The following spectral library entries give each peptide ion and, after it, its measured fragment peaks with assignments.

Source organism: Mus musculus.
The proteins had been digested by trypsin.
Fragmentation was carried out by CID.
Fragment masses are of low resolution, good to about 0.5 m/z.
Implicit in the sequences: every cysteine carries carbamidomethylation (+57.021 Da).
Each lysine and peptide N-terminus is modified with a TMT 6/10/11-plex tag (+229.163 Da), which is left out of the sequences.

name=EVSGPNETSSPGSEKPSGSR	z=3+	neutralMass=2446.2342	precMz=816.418
   ProductMz    intensity          Ion
======================================
       359.3          192           b1
       430.9          571         y6²⁺
       458.3          231           b2
       503.2          276           y5
       513.6          108
       545.3          193           b3
       602.2          214           b4
       615.7          310        y10²⁺
       616.4          291
       659.6          265        y11²⁺
       702.7           98        y12²⁺
       753.6          712        y13²⁺
       800.7          324
       802.2          247
       804.8          401
       806.7          357
       810.7          999 precursor-H2O³⁺
       923.7          153        y16²⁺
       942.4          276           b7
       943.4          182   b7 isotope
       952.3          378        y17²⁺
       973.4          647        b15²⁺
       995.8          483        y18²⁺
      1045.3          531        y19²⁺
      1109.6          159
      1110.4          123
      1129.4           96
      1130.5          103           b9
      1137.1          342        b19²⁺
      1138.1          115
      1138.9           91
      1145.6          823
      1146.6          779
      1147.4          561
      1148.2          150
      1217.4          149          b10
      1230.6          368          y10
      1231.5          170  y10 isotope
      1587.6          112          b14
      1588.7           93  b14 isotope
$$$$
Estimated confidence: 0.99

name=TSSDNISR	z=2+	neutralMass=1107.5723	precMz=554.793
   ProductMz    intensity          Ion
======================================
       175.4           39           y1
       230.5           37
       245.4           33
       303.5           13
       331.6           34
       375.6           16
       418.5           17
       459.4           25
       468.1           17
       472.3           51       y4-NH3
       489.6          619           y4
       505.5           24           b3
       514.0           25
       519.9          999
       523.3           42
       529.0           16
       530.9           14
       533.1           81
       534.2           18
       537.3           41
       540.0           41
       546.0          348 precursor-H2O²⁺
       602.4           19
       620.3          590           b4
       621.4           46   b4 isotope
       691.3           22           y6
       734.3          133           b5
       735.4           17   b5 isotope
       778.5           82           y7
       819.5           29           a6
       847.5          128           b6
       879.5           58
       916.6           42       b7-H2O
       934.5          123           b7
       936.5           15
       950.4           50
       951.4           68
       952.4           67
       953.3           96
       954.5           65
$$$$
Estimated confidence: 0.99